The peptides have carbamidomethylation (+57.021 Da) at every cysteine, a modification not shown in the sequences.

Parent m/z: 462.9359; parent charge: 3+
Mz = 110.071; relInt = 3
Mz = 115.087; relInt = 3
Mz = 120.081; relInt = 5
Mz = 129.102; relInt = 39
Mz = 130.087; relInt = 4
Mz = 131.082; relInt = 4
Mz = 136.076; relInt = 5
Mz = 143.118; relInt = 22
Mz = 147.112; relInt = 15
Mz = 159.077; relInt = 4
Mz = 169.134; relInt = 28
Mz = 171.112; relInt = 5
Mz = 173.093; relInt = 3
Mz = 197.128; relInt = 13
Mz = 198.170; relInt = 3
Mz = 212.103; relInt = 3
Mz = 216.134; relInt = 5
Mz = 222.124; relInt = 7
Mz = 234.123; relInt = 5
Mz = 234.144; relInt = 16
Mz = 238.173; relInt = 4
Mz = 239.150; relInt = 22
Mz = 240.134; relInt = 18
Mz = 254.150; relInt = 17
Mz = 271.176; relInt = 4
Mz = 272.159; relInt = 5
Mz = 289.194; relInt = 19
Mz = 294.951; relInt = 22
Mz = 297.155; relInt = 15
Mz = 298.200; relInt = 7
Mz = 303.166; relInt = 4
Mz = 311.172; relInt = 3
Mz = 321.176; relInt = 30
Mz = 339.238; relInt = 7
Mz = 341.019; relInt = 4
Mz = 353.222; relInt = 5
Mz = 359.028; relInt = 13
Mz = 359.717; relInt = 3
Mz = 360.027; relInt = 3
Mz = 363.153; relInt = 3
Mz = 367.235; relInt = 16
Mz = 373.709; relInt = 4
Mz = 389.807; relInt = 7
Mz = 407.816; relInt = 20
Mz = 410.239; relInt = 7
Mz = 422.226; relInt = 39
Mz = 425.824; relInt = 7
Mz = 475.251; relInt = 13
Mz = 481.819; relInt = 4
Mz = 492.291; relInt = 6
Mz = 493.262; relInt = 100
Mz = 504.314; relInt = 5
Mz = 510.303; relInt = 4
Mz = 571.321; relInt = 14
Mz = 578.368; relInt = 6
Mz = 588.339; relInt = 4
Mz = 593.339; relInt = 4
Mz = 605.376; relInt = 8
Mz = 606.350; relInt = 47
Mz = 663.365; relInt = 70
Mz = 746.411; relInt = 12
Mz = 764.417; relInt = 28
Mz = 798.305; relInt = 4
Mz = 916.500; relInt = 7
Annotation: 120.081 [b2-H2O²⁺]; 129.102 [y1-H2O]; 130.087 [y1-NH3]; 131.082 [TG-CO internal]; 143.118 [GL-CO internal]; 147.112 [y1]; 159.077 [TG internal]; 169.134 [PV-CO internal]; 171.112 [GL internal]; 173.093 [AT internal]; 197.128 [PV internal]; 216.134 [y2-H2O]; 234.144 [y2]; 239.150 [b2-H2O]; 240.134 [b2-NH3]; 254.150 [PVG internal]; 272.159 [GLT internal]; 303.166 [y3-H2O]; 321.176 [y3]; 367.235 [PVGL internal]; 373.709 [y8-H2O²⁺]; 422.226 [y4]; 475.251 [y5-H2O]; 492.291 [b5-H2O]; 493.262 [y5]; 510.303 [b5]; 588.339 [y6-H2O]; 605.376 [b6-H2O]; 606.350 [y6]; 663.365 [y7]; 764.417 [y8]; 916.500 [y10-H2O]
Proposed sequence: QKPVGLTGLATSSK
How sure: very high
Molecular formula: C60H107N17O20
Precursor error: -1.4 ppm
Backbone bonds with an ion: 9 of 13
Source protein: Integrator complex subunit 12 (INTS12, Q96CB8)
Protein positions: 328-341
Order not fixed by the main ion series: Q1-G5

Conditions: The sample under study is from Homo sapiens. Fragmentation by HCD.